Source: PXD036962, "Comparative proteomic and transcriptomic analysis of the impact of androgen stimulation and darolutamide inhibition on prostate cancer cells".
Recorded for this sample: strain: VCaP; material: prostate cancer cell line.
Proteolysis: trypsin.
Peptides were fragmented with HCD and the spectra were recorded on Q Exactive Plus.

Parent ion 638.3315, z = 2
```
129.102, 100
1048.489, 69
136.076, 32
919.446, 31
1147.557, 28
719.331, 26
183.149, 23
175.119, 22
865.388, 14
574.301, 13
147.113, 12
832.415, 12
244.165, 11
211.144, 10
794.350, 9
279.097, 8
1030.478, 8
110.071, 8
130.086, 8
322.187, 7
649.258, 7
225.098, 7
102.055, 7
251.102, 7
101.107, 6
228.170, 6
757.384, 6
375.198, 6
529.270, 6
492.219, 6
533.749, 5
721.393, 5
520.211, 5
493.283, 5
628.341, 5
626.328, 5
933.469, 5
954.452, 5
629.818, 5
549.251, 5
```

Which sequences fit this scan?
KVESLSQEAER
Assignment confidence: 99%

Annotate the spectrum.
m/z 101.107: a1
m/z 102.055: imm E
m/z 175.119: y1
m/z 211.144: b2-NH3
m/z 228.170: b2
m/z 375.198: y3
m/z 629.818: precursor-NH3++
m/z 719.331: y6
m/z 832.415: y7
m/z 919.446: y8
m/z 1030.478: y9-H2O
m/z 1048.489: y9
m/z 1147.557: y10

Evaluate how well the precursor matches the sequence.
The calculated m/z comes out at 638.3306, for an error of +1.4 ppm.

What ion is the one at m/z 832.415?
m/z 832.415 is due to y7, that is, the last 7 residues (LSQEAER), charge 1+.

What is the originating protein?
Charged multivesicular body protein 7 (CHMP7, Q8WUX9), residues 254 to 264.